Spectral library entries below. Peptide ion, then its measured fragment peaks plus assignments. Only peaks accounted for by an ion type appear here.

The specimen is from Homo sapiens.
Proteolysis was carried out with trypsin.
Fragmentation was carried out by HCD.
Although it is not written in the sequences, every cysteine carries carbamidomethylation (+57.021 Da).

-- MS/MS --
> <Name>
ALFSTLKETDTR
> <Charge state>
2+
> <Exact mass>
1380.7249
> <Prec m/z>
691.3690
|Mass|Int.|ion|
|:---|:---|:---|
|276.17|1000|y2+|
|157.13|513|a2+|
|120.08|475|immonium F|
|185.13|359|b2+|
|175.12|278|y1+|
|1050.54|251|y9+|
|749.38|247|y6+|
|599.31|230|y10++|
|1197.61|167|y10+|
|963.51|165|y8+|
|102.06|158|immonium E|
|621.28|154|y5+|
|1106.57|147|b10+|
|862.47|137|y7+|
|215.14|72|internal TL|
|525.78|65|y9++|
|332.20|63|b3+|
|492.24|60|y4+|
|112.09|53|immonium R-NH3|
|482.26|51|y8++|
|231.10|50|internal ET|
|158.09|49|y1-NH3+|
|682.36|49|precursor-H2O++|
|187.14|45|internal TL-CO|
|655.85|44|y11++|
How sure: 0.99